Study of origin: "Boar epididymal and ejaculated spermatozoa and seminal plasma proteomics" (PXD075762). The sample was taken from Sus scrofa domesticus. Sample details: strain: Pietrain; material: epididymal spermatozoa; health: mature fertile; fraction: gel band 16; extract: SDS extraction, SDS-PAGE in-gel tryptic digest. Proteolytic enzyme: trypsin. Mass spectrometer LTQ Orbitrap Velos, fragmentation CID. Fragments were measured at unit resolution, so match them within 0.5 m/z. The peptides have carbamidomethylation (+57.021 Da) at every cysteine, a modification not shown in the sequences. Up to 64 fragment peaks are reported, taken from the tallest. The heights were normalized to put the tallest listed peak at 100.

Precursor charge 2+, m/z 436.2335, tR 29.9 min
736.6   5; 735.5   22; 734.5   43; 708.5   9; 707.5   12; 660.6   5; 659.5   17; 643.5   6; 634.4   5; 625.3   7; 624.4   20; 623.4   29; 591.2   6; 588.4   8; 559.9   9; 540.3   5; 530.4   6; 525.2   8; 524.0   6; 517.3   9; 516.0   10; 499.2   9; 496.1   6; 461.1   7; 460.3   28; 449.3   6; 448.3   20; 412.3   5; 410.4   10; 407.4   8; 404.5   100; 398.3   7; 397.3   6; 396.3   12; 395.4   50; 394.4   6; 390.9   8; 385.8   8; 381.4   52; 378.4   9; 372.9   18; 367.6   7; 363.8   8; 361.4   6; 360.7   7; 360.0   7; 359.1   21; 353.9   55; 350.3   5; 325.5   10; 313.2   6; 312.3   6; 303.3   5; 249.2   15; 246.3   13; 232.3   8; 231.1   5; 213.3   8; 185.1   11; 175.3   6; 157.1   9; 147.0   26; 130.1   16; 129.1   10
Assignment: M[Oxidation]TYTLVK (confidence 99%)
Mods: oxidation on M1; Precursor error: +0.4 ppm; Cleavages seen: 5 of 6; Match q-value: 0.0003; Precursor neutral mass: 870.452 Da; Residues whose order the peaks leave open: M1-T2
Labelled peaks:
y1-H2O: 129.1
y1-NH3: 130.1
y1: 147.0
b2-H2O: 231.1
y2: 246.3
b2: 249.2
y5 2+: 312.3
y6-H2O 2+: 353.9
y3: 359.1
y3 iso1: 360.0
b3: 412.3
y4: 460.3
y5: 623.4
b6-H2O or y6-NH3: 707.5